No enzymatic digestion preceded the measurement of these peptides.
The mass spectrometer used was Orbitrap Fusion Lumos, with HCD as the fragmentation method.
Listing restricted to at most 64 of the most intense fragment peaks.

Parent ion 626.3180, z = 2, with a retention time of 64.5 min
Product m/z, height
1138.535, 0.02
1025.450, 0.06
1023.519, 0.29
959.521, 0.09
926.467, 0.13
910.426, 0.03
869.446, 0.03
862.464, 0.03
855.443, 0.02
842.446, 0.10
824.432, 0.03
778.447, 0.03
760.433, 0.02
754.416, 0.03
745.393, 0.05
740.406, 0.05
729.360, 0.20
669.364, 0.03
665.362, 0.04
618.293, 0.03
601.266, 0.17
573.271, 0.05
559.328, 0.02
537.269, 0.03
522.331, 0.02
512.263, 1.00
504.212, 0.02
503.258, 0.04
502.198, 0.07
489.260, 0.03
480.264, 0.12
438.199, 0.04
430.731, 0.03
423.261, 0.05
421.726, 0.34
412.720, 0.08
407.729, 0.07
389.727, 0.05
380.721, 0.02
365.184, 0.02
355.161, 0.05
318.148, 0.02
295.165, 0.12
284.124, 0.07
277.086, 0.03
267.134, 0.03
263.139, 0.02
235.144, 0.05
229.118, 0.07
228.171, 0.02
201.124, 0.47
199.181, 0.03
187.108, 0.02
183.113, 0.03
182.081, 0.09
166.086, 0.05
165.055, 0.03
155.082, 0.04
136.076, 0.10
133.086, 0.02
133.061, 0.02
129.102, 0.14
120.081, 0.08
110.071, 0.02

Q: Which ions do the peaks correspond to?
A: 182.081 y1, 295.165 y2, 423.261 y3, 522.331 y4, 669.364 y5, 740.406 y6, 869.446 y7, 926.467 y8, 1023.519 y9, 512.263 y9 2+, 229.118 b2, 862.464 y8-CH4SO, 959.521 y9-CH4SO, 480.264 y9-CH4SO 2+, 503.258 y9-H2O 2+, 365.184 b4-H2O, 201.124 a2, 155.082 int PG, 228.171 int VK, 284.124 int PGE, 318.148 int AM[Oxidation]V, 355.161 int PGEA, 502.198 int PGEAM[Oxidation], 601.266 int PGEAM[Oxidation]V, 136.076 Imm-Y

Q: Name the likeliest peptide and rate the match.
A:
1. DIPGEAM[Oxidation]VKLY [almost certain, 99%]

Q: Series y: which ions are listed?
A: y1, y2, y3, y4, y5, y6, y7, y8 and y9.

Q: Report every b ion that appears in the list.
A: b2.

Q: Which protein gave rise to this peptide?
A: Casein kinase II subunit beta (CSNK2B, P67870), residues 126 to 136.

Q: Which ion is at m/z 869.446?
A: Ion y7 is the peak at m/z 869.446: the last 7 residues (EAMVKLY), charge 1+.